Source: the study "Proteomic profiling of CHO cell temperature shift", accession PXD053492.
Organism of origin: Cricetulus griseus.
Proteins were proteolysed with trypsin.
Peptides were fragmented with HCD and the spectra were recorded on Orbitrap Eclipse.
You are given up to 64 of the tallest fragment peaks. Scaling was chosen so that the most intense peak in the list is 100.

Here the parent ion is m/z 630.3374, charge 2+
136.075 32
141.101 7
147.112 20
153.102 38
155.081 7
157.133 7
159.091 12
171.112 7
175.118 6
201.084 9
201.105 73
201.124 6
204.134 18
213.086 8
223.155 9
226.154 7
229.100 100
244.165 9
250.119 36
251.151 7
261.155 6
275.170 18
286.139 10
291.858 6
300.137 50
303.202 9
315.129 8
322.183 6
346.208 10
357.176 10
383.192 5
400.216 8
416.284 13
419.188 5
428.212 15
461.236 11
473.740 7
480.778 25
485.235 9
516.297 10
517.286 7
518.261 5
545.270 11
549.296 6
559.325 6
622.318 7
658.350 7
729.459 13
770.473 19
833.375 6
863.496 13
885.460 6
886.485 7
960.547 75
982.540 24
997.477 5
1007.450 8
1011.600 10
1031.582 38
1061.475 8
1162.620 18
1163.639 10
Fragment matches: imm. Y at 136.08, y1 at 147.11, int(PG) at 155.08, int(IG) at 171.11, a2 at 201.11, b2 at 229.10, b3 at 300.14, y3 at 303.20, y4 at 416.28, y9²⁺ at 480.78, y10²⁺ at 516.30, int(PGNYL) at 545.27, int(PGNYLI) at 658.35, y8 at 863.50, y9 at 960.55, b10-NH3 at 997.48, y10 at 1031.58, y11 at 1162.62
Putative peptide: PMAPGNYLIGVK
Est. probability: 0.90
PTMs: none
Molecular formula: C58H94N14O15S
Precursor error: -11.2 ppm
Matched intensity: 53%
Backbone bonds with an ion: 7 of 11
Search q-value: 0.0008
Neutral mass: 1258.660 Da
Order not shown by the fragments: G5-L8, G10-V11